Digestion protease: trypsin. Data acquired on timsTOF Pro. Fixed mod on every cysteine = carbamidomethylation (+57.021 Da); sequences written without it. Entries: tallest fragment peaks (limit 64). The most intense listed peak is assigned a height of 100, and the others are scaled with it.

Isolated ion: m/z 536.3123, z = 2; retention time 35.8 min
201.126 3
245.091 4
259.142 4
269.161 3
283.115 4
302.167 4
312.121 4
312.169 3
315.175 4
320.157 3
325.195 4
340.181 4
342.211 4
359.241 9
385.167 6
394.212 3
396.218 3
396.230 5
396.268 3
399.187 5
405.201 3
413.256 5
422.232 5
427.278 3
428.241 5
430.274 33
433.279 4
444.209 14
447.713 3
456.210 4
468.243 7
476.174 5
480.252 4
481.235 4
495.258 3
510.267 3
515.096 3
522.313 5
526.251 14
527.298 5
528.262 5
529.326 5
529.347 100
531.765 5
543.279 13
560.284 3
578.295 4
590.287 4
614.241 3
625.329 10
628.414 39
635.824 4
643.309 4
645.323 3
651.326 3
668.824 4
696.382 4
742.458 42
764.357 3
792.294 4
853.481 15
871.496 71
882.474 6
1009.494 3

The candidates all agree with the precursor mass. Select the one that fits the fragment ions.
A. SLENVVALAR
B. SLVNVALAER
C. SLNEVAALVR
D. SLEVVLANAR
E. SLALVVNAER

Option: A; peptide: SLENVVALAR. Matches (b and y ions) = 9 for A, 2 for B, 6 for C, 3 for D and 2 for E.

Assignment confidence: 99%
Identified fragments:
mz,ion
359.24,y3
430.27,y4
529.35,y5
628.41,y6
742.46,y7
871.50,y8
201.13,b2
444.21,b4
543.28,b5
342.21,y3-17
526.25,b5-17